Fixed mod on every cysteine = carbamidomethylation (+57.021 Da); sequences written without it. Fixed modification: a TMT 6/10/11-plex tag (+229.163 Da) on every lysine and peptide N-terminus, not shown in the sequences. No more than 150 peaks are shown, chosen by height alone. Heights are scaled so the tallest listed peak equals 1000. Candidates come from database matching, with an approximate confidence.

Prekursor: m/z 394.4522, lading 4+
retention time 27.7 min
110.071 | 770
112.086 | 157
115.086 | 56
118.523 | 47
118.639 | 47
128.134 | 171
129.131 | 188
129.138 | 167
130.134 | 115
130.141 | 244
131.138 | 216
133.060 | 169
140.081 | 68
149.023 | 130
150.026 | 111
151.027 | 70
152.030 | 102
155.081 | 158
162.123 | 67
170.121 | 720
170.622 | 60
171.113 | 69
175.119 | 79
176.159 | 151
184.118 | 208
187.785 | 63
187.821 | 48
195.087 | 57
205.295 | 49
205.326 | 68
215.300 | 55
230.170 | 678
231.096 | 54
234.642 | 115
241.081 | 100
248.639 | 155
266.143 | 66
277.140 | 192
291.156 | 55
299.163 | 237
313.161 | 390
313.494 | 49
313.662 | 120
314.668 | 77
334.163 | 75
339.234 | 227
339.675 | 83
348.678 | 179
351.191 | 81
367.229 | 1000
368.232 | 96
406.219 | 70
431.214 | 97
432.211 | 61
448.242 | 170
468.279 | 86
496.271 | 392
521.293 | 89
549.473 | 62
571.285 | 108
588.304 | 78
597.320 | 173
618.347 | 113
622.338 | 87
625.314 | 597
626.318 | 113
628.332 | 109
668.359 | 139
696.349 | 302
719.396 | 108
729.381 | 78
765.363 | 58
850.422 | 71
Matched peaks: y1 +N = 133.060, y4 +PTT = 432.211, y5 +R = 588.304, b1 +H = 367.229, b1++ = 184.118, b2 +E = 496.271, b2++ = 248.639, b3 +E = 625.314, b3++ = 313.161, b4 +A = 696.349, b4++ = 348.678, b6 +PG = 850.422, y5-NH3 = 571.285, y7-NH3 = 765.363, y8-H2O++ = 431.214, b4-H2O++ = 339.675, a1 = 339.234, a2 = 468.279, a3 = 597.320, a4 = 668.359, int(PG) = 155.081, int(GH) = 195.087, int(GHR) = 351.191, int(PGHR) = 448.242, imm. H = 110.071, imm. R-NH3 = 112.086, intact tag = 230.170, tag reporter = 128.134, tag reporter = 129.131, tag reporter = 129.138, tag reporter = 130.134, tag reporter = 130.141, tag reporter = 131.138, b3++ M+1 = 313.662, b1 M+1 = 368.232, b3 M+1 = 626.318
Putative IDs:
1) HEEAPGHRPTTN (prob. 0.99)
Matched intensity: 68% | Cleavages seen: 8 of 11 | Species: Homo sapiens | Specificity: one end was not made by the enzyme

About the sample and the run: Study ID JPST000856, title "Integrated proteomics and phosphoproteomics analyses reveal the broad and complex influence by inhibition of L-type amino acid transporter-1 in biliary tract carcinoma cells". Derived from Homo sapiens. Conditions of this sample: strain: KKU-100; material: biliary tract cancer cells; extract: whole proteome. The digest was prepared with trypsin. Note that the instrument was Q Exactive.